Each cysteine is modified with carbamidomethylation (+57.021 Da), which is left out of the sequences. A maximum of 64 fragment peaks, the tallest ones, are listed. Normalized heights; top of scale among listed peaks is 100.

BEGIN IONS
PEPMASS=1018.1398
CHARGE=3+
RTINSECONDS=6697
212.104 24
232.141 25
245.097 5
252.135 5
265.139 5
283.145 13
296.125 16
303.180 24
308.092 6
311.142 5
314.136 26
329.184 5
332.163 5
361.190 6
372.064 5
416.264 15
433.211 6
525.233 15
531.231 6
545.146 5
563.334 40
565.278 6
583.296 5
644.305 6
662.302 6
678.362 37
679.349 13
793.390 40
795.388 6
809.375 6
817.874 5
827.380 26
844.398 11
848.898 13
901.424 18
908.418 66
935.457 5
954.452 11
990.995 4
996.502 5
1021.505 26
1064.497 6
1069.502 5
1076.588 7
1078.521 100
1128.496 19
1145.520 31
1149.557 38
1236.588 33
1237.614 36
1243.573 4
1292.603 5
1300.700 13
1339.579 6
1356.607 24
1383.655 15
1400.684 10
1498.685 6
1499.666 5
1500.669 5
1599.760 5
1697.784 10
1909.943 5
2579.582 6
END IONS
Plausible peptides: {"GPPPSFNFGPM[Oxidation]PNPTDFSAGLDDDFLAGR": "99%"}
Modified residues: oxidation on M11
Chemical formula: C137H194N34O44S
Theoretical neutral mass: 3051.3709 Da
Precursor mass error: +8.7 ppm
Share of listed intensity explained: 76%
Cleavages seen: 20 of 28
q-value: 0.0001
Observed mass: 3051.398 Da
Peak identities: 1078.521: y10; 908.418: y8; 563.334: y5; 793.390: y7; 1149.557: y11; 678.362: y6; 1236.588: y12; 1145.520: b11; 314.136: internal PTD; 827.380: b8-NH3; 1021.505: y9; 232.141: y2; 212.104: internal PN; 303.180: y3; 1356.607: b13; 1128.496: b11-NH3; 901.424: b9; 296.125: internal PTD-H2O; 1383.655: y13; 525.233: internal PNPTD; 416.264: y4; 848.898: y16++; 954.452: y18++; 844.398: b8; 1498.685: y14; 565.278: b6-H2O; 1339.579: b13-NH3; 245.097: internal PM[Oxidation]; 252.135: b3; 583.296: b6; 1599.760: y15; 332.163: internal PSF; 329.184: internal SAGL

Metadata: The study's record names Ixodes scapularis and Oryctolagus cuniculus. Recorded for this sample: extract: urea protein extract, trypsin digest. Digestion enzyme: trypsin. Instrument: Q Exactive HF.